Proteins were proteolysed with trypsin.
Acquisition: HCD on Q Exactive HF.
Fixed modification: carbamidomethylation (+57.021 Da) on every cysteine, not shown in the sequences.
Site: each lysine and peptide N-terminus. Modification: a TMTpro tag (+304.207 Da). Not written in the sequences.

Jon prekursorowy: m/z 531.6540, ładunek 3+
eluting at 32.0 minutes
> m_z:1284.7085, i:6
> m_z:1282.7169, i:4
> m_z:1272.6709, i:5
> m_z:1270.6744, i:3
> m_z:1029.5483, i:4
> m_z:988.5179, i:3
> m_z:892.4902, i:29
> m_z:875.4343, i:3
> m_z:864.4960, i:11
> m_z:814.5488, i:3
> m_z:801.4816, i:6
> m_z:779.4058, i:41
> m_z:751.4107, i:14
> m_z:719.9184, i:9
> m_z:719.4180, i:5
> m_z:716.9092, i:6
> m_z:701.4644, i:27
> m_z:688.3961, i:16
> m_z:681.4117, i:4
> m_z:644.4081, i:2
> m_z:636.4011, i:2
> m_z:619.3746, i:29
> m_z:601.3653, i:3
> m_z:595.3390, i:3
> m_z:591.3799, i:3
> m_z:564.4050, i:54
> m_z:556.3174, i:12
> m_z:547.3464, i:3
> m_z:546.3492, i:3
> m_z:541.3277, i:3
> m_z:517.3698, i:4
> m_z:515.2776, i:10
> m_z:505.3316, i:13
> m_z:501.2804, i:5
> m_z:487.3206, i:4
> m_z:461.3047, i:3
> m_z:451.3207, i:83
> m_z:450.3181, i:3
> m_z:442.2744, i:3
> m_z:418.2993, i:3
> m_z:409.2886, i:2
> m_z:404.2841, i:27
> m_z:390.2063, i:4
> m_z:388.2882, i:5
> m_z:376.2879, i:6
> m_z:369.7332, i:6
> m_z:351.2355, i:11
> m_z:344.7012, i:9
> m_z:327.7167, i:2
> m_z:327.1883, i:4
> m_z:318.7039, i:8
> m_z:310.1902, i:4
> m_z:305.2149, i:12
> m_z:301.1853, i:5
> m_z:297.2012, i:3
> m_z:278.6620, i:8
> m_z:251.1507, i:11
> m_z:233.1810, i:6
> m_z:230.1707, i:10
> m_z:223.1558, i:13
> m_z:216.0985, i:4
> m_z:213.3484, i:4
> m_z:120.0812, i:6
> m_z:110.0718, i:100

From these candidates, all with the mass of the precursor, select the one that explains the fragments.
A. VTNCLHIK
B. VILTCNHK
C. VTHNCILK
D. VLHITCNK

Selected: A, VTNCLHIK. Compare the matched b and y ions: 13 for A, 4 for B, 7 for C and 5 for D.

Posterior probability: 99%
What each peak is:
110.0718	immonium H
216.0985	int. TN
223.1558	int. LH-CO
251.1507	int. LH
305.2149	intact tag
351.2355	y3++
376.2879	a1+
404.2841	b1+
451.3207	y1+
487.3206	b2-H2O+
505.3316	b2+
515.2776	b6++
564.4050	y2+
591.3799	a3+
595.3390	y7++
601.3653	b3-H2O+
619.3746	b3+
701.4644	y3+
751.4107	a4+
779.4058	b4+
814.5488	y4+
864.4960	a5+
892.4902	b5+
1029.5483	b6+